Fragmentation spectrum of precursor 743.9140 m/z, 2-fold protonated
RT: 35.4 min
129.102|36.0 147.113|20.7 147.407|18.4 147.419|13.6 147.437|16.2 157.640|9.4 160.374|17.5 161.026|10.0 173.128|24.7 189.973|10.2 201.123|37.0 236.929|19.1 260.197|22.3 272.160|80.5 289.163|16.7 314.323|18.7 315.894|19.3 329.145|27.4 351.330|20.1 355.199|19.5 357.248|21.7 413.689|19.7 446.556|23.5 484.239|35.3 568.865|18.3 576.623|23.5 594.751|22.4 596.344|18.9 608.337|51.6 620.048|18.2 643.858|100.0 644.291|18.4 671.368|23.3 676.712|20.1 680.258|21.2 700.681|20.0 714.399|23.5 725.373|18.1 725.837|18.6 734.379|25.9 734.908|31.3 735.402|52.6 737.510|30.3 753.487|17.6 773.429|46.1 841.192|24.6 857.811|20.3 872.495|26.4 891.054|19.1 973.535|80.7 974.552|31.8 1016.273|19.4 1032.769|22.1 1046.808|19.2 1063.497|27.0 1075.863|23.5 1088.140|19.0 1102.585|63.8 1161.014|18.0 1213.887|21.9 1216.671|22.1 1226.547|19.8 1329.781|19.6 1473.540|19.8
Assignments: y1+ +K (147.113), y6+ (773.429), y7+ +V (872.495), y8+ +T (973.535), y9+ +E (1102.585), y10++ +L (608.337), y11++ +A (643.858), b2+ +SL (201.123), b3+ +A (272.160), b7+ (714.399), y1-H2O+ (129.102), a2+ (173.128), p-H2O++ (734.908), p-NH3++ (735.402)
Call: SLALETVQNDLRK
Chance of being right: 99%
Mods: none | Molecular formula: C63H111N19O22 | Observed mass: 1485.813 Da | Residues whose order the peaks leave open: S1-L2, Q8-R12

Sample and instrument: Experimental condition: run type: standard. Ions fragmented via HCD. Origin: chemical peptide synthesis.